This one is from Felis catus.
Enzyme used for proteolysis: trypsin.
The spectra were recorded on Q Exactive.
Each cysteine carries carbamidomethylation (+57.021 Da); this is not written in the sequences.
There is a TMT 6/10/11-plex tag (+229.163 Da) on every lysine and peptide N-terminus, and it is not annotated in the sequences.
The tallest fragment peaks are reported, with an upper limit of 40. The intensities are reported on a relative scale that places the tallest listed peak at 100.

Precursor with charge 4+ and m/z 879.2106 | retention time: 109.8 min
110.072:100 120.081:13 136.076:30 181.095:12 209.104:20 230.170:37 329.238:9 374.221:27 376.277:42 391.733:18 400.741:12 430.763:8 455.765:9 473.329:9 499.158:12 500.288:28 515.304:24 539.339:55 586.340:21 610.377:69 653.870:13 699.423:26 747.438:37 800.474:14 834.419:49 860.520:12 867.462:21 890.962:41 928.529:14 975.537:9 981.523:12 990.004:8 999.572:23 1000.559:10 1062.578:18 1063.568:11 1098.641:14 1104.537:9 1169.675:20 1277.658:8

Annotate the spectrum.
376.277: y1
539.339: y2
610.377: y3
747.438: y4
374.221: y4++
860.520: y5
430.763: y5++
975.537: y6
1062.578: y7
867.462: y14++
981.523: y16++
1104.537: y18++
329.238: b1
515.304: b3
586.340: b4
699.423: b5
800.474: b6
928.529: b7
999.572: b8
1098.641: b9
1169.675: b10
653.870: b11++
834.419: b14++
890.962: b15++
990.004: b17++
209.104: int(AH)
499.158: int(HMDD)
110.072: imm H
136.076: imm Y
230.170: cleaved tag

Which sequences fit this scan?
VADALTQAVAHMDDLPTAMSALSDLHAYK
Posterior probability: 0.99

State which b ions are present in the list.
b1, b3, b4, b5, b6, b7, b8, b9, b10, b11, b14, b15 and b17.

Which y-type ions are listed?
y1, y2, y3, y4, y5, y6, y7, y14, y16 and y18.

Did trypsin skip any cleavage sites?
No, none.